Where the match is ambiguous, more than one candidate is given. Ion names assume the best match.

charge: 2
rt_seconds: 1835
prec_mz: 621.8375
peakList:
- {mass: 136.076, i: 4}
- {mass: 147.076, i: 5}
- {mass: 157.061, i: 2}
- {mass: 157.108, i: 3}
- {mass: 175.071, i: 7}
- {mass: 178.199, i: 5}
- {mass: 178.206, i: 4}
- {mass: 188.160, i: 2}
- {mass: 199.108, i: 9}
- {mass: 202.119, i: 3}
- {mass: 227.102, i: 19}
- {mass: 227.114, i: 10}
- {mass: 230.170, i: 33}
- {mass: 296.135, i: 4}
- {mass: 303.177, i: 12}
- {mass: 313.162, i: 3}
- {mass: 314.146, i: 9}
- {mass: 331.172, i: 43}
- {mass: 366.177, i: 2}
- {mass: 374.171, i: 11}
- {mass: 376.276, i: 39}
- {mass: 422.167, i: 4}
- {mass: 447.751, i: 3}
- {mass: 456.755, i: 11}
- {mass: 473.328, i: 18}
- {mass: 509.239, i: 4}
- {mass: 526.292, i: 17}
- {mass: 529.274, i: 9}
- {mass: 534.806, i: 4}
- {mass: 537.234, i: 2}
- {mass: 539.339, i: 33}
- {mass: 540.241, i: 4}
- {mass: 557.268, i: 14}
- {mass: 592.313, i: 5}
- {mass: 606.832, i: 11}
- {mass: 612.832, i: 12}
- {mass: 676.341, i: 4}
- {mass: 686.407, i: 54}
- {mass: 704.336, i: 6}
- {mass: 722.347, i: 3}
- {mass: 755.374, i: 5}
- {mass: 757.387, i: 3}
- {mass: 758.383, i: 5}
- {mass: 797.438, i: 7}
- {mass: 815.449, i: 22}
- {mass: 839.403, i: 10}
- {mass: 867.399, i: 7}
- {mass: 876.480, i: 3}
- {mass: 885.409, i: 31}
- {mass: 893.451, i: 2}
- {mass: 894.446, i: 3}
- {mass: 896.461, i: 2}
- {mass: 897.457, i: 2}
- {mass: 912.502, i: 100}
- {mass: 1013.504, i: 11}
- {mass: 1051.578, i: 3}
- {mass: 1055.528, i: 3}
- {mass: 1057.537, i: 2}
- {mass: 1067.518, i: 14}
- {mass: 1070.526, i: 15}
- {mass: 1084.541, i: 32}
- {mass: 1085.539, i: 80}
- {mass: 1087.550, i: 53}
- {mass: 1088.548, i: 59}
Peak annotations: 912.502 is y5+, 686.407 is y3+, 331.172 is b3+, 376.276 is y1+, 539.339 is y2+, 230.170 is tag ion, 815.449 is y4+, 227.102 is internal PE, 526.292 is y6-NH3++, 557.268 is b5+, 612.832 is prec-H2O++, 303.177 is a3+, 456.755 is y5++, 374.171 is internal PEF, 839.403 is a7+, 529.274 is a5+, 199.108 is internal PE-CO, 314.146 is b3-NH3+, 175.071 is b2+, 797.438 is y4-H2O+, 867.399 is b7+, 704.336 is b6+, 147.076 is a2+, 534.806 is y6++, 676.341 is a6+, 540.241 is b5-NH3+, 136.076 is immonium Y, 1051.578 is y6-NH3+, 447.751 is y5-H2O++, 313.162 is b3-H2O+, 537.234 is internal PEFY, 157.061 is b2-H2O+
Potential peptides:
- SSRPEFYK(+229.16), 99%
Calculated mass: 1241.6607 Da; Precursor error: -0.2 ppm; Intensity explained: 56%; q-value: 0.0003; Source protein: Plasminogen (Plg, P20918); Residues: 629-636; Species: Mus musculus; Order not fixed by the main ion series: none

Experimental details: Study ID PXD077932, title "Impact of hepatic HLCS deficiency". Species sampled: Mus musculus. Sample details: run type: fraction series; material: liver; genotype: Hlcs floxed; time: 24 h fasted; tmt mix: eGFP-injected control and iCre-injected Hlcs liver knockout; fraction: 22. Protease for the digest: trypsin. Setup: Orbitrap Fusion Lumos, HCD.